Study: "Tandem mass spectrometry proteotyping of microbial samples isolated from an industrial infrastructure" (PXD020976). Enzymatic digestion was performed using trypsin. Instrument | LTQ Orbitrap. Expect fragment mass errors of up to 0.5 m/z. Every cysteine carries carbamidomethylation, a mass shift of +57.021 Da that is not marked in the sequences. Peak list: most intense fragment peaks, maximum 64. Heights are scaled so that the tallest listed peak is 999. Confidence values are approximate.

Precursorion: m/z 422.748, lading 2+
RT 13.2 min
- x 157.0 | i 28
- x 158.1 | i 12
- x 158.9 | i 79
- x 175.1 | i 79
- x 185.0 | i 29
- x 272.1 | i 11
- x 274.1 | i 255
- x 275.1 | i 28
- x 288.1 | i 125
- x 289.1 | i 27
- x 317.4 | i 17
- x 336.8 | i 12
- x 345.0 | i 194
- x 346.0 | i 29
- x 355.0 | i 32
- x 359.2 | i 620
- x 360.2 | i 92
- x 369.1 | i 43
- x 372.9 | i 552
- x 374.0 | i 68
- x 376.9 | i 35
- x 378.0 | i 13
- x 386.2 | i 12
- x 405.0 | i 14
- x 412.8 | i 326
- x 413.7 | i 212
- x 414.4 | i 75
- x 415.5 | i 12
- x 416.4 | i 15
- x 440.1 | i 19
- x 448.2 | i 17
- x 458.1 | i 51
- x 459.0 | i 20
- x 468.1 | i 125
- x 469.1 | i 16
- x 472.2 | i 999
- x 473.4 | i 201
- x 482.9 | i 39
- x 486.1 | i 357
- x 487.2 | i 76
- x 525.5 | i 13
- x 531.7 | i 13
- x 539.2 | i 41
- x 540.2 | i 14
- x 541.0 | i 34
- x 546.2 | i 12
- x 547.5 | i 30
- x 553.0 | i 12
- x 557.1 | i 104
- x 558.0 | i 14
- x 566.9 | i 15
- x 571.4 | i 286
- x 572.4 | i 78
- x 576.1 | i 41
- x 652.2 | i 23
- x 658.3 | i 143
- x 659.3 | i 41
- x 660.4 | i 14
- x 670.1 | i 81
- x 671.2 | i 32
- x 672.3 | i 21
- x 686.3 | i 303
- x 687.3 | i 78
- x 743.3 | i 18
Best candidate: TGDVIAIR
Confidence: 99%
Alternative assignments: none in contention
Modifications: none | Share of listed intensity explained: 77% | Measured neutral mass: 843.481 Da | Order taken from the database: T1-G2
Interpreted peaks: 157.0 y1-H2O, 158.9 b2, 175.1 y1, 274.1 b3, 288.1 y2, 345.0 a4, 355.0 b4-H2O, 359.2 y3, 360.2 y3 isotope, 372.9 b4, 374.0 b4 isotope, 468.1 b5-H2O, 469.1 b5-H2O isotope, 472.2 y4, 473.4 y4 isotope, 486.1 b5, 487.2 b5 isotope, 539.2 b6-H2O, 540.2 b6-H2O isotope, 557.1 b6, 558.0 b6 isotope, 571.4 y5, 572.4 y5 isotope, 652.2 b7-H2O, 670.1 b7, 671.2 b7 isotope, 686.3 y6, 687.3 y6 isotope